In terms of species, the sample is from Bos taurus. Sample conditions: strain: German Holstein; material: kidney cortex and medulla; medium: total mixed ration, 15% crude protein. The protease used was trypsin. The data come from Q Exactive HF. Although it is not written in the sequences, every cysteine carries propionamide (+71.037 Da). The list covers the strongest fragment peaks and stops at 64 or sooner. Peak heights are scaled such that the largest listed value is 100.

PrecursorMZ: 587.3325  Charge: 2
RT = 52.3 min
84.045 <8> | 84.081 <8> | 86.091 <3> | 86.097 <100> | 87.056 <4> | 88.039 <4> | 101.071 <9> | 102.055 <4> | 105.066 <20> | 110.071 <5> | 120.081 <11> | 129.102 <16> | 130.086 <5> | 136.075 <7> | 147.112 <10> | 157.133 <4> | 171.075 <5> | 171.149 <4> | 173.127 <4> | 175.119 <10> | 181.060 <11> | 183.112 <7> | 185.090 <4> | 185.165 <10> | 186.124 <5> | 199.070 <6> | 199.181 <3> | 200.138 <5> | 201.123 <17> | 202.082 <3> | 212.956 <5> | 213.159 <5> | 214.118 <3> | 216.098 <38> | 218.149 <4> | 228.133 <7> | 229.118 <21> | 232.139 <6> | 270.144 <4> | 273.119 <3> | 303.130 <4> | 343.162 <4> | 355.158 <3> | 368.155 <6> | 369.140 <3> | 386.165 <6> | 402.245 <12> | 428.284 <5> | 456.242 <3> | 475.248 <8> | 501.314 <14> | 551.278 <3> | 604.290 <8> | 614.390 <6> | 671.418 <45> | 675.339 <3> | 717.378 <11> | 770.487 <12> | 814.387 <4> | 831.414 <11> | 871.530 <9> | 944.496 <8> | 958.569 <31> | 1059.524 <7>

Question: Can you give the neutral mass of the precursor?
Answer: 1172.650 Da, obtained as 2 × (m/z − 1.00728).

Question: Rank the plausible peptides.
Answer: {"SQSTVGIVGLGR": 0.99}

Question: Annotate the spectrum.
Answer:
imm(L/I)	86.097
y7	671.418
b2	216.098
y10	958.569
int TV	201.123
y5	501.314
y8	770.487
y4	402.245
int IV-CO	185.165
y1	175.119
y9	871.530
imm(Q)	101.071
imm(Q-NH3)	84.045
int TV-H2O	183.112
int GLG	228.133
b2-NH3	199.070
b4-H2O	386.165
y2	232.139
int IV	213.159
b3	303.130
int TV-CO	173.127

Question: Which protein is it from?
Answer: Glyoxylate reductase/hydroxypyruvate reductase (GRHPR, F1MB84), residues 152 to 163.

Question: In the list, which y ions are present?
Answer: y1, y2, y4, y5, y7, y8, y9 and y10.